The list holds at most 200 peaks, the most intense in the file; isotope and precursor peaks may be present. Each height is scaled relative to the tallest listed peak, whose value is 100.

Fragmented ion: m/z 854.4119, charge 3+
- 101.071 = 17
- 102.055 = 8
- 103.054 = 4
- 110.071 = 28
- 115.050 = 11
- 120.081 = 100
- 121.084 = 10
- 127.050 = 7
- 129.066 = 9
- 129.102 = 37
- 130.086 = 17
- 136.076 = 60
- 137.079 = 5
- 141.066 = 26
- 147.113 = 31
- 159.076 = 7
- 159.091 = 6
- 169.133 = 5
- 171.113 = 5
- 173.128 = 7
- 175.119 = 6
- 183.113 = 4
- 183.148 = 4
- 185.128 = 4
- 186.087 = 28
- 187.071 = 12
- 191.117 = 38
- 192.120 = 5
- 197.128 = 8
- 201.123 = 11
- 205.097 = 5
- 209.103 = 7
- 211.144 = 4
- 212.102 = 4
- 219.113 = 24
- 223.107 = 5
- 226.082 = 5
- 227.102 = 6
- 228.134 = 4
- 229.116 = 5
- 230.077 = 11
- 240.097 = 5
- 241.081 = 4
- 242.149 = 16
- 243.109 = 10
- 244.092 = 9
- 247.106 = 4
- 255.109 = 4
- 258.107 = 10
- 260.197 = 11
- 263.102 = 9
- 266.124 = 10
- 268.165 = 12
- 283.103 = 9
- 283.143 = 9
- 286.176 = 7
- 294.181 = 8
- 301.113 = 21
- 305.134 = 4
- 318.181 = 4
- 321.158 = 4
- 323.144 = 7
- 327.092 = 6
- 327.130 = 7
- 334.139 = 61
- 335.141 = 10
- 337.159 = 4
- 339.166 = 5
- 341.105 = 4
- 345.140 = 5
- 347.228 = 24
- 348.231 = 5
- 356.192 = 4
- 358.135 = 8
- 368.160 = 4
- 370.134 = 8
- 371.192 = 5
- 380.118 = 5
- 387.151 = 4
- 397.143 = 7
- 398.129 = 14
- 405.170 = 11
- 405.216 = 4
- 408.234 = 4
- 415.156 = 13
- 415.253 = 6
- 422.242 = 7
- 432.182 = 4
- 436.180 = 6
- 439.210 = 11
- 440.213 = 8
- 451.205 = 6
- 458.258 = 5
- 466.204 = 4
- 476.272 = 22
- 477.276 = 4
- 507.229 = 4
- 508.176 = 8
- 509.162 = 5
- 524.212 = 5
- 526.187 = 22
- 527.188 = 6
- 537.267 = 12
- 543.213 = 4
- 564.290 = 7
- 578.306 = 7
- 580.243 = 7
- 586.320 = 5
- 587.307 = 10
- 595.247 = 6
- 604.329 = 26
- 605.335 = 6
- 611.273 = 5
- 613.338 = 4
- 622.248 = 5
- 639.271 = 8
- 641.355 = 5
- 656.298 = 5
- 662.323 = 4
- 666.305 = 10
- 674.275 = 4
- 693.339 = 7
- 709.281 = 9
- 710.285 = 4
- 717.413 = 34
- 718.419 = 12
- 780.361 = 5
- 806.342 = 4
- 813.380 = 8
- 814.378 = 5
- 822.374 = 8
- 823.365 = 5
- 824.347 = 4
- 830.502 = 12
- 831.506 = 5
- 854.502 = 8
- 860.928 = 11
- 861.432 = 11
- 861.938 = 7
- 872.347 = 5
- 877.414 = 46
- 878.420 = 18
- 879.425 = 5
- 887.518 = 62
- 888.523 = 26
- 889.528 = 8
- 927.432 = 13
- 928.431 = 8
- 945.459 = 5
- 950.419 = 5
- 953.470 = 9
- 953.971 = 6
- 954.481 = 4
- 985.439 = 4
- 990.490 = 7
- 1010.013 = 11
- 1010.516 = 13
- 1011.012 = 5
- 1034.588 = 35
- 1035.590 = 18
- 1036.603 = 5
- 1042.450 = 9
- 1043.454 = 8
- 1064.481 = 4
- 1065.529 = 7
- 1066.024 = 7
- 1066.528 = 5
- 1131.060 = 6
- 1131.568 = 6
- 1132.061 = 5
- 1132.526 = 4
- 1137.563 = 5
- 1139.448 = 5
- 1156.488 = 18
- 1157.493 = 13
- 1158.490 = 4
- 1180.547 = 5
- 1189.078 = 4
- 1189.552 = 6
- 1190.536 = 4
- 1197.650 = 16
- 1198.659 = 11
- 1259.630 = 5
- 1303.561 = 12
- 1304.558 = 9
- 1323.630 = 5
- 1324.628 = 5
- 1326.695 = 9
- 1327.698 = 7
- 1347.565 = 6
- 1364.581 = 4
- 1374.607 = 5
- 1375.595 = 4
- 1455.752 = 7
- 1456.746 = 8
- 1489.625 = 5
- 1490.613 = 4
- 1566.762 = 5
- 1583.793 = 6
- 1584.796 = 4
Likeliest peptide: GGADNQLNAHQEEYFGLLQESIK [0.99]
PTMs: none | Chemical formula: C111H169N31O39 | Precursor error: -2.2 ppm | Intensity explained: 59% | Bond coverage: 19 of 22 | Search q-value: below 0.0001 | Source protein: Transient receptor potential cation channel protein painless (pain, Q9W0Y6) | Protein positions: 248-270 | Organism: Drosophila melanogaster | Neutral mass: 2560.214 Da | Stretches of unproven order: N8-A9, Q11-E12
Peak labels: Q immonium at 101.071, E immonium at 102.055, H immonium at 110.071, b2 at 115.050, F immonium at 120.081, F immonium M+1 at 121.084, int. GA at 129.066, y1-H2O at 129.102, y1-NH3 at 130.086, Y immonium at 136.076, Y immonium M+1 at 137.079, y1 at 147.113, int. AD-CO at 159.076, int. GL at 171.113, int. SI-CO at 173.128, int. SI-H2O at 183.113, b3 at 186.087, int. AD at 187.071, int. SI at 201.123, int. FG at 205.097, int. AH at 209.103, int. LN at 228.134, int. DN at 230.077, int. QE-H2O at 240.097, int. QL at 242.149, int. NQ at 243.109, int. GAD at 244.092, int. QE at 258.107, y2 at 260.197, int. HQ at 266.124, b4-H2O at 283.103, b4 at 301.113, int. FGL at 318.181, int. NAH at 323.144, int. QES-H2O at 327.130, int. AHQ at 337.159, int. QES at 345.140, y3 at 347.228, y3 M+1 at 348.231, int. NQL at 356.192, int. DNQ at 358.135, int. YFG at 368.160, int. LQE at 371.192, int. QEE at 387.151, b5-H2O at 397.143, b5-NH3 at 398.129, b5 at 415.156, int. NAHQ at 451.205, y4-H2O at 458.258, int. AHQE at 466.204, y4 at 476.272, y4 M+1 at 477.276, int. HQEE at 524.212, b6-NH3 at 526.187, b6-NH3 M+1 at 527.188, b6 at 543.213, y5-H2O at 586.320, y5-NH3 at 587.307, y5 at 604.329, y5 M+1 at 605.335, b7-NH3 at 639.271, b7 at 656.298, b13-NH3++ at 674.275, y6 at 717.413, y6 M+1 at 718.419, b9-H2O at 823.365, b9-NH3 at 824.347, y7 at 830.502, y7 M+1 at 831.506, y14++ at 860.928, y14++ M+1 at 861.432, y14++ M+2 at 861.938, y8 at 887.518, y8 M+1 at 888.523, y8 M+2 at 889.528, y16++ at 953.470, y16++ M+1 at 953.971, y16++ M+2 at 954.481, y17++ at 1010.013, y17++ M+1 at 1010.516, y17++ M+2 at 1011.012, y9 at 1034.588, y9 M+1 at 1035.590, y18-NH3++ at 1065.529, y18-NH3++ M+1 at 1066.024, y18-NH3++ M+2 at 1066.528, y19++ at 1131.060, y19++ M+1 at 1131.568, y19++ M+2 at 1132.061, y10 at 1197.650, y10 M+1 at 1198.659, y11 at 1326.695, y11 M+1 at 1327.698, b13-NH3 at 1347.565, b13 at 1364.581, y13-NH3 at 1566.762, y13 at 1583.793, y13 M+1 at 1584.796

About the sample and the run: Sample: Drosophila melanogaster. The digesting enzyme was trypsin. Instrument = Q Exactive; fragmentation = HCD.